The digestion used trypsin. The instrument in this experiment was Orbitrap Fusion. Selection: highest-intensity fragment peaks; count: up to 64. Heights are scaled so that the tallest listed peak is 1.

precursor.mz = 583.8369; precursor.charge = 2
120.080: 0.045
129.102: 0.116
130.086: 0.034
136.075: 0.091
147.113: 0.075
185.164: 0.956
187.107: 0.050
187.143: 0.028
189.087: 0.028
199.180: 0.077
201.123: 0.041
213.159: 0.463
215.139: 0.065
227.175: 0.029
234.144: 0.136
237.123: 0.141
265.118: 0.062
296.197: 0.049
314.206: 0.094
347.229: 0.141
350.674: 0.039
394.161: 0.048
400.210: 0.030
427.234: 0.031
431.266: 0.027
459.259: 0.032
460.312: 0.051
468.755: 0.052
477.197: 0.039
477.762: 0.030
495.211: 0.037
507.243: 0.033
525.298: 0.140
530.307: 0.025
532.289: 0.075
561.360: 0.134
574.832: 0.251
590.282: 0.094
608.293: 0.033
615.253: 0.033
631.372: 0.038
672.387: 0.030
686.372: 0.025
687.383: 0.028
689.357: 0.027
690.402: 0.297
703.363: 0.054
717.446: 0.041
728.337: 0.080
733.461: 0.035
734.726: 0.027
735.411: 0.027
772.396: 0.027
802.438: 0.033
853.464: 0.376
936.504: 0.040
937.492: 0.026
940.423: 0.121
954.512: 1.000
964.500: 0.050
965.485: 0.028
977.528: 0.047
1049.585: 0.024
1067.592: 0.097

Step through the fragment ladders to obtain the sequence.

The uncharged mass of the precursor at m/z 583.8369 (2+) is 1165.659 Da.

Reading from the C-terminal end, the y series starts at water plus a proton (19.018):
y1 147.113: +128.095 = K
y2 234.144: +87.031 = S
y3 347.229: +113.085 = L/I
y4 460.312: +113.083 = L/I
y5 561.360: +101.048 = T
y6 690.402: +129.042 = E
y7 853.464: +163.062 = Y
y8 954.512: +101.048 = T
y9 1067.592: +113.080 = L/I
Whole peptide (MH+) minus the last y ion: 99.07 = V

b ladder (N-terminus first), start = proton (1.007):
b2 213.159: +212.152 = a gap that fits L/I + V (order open)
b3 314.206: +101.047 = T

VLTYETIISK is the matched peptide, and its calculated mass is 1165.659 Da. The ladders do not distinguish L from I.

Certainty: secure
Annotation:
- 147.11: y1 +K
- 234.14: y2 +S
- 347.23: y3 +I
- 460.31: y4 +I
- 561.36: y5 +T
- 690.40: y6 +E
- 853.46: y7 +Y
- 427.23: y7^2
- 954.51: y8 +T
- 477.76: y8^2
- 1067.59: y9 +L
- 213.16: b2 +VL
- 314.21: b3 +T
- 129.10: y1-H2O
- 130.09: y1-NH3
- 672.39: y6-H2O
- 936.50: y8-H2O
- 937.49: y8-NH3
- 468.76: y8-H2O^2
- 1049.59: y9-H2O
- 525.30: y9-H2O^2
- 296.20: b3-H2O
- 459.26: b4-H2O
- 802.44: b7-H2O
- 185.16: a2
- 574.83: prec-H2O^2
- 187.14: int(LT-CO)
- 199.18: int(II-CO)
- 201.12: int(IS)
- 215.14: int(LT)
- 227.18: int(II)
- 237.12: int(TY-CO)
- 265.12: int(TY)
- 394.16: int(TYE)
- 495.21: int(TYET)
- 507.24: int(LTYE)
- 136.08: imm(Y)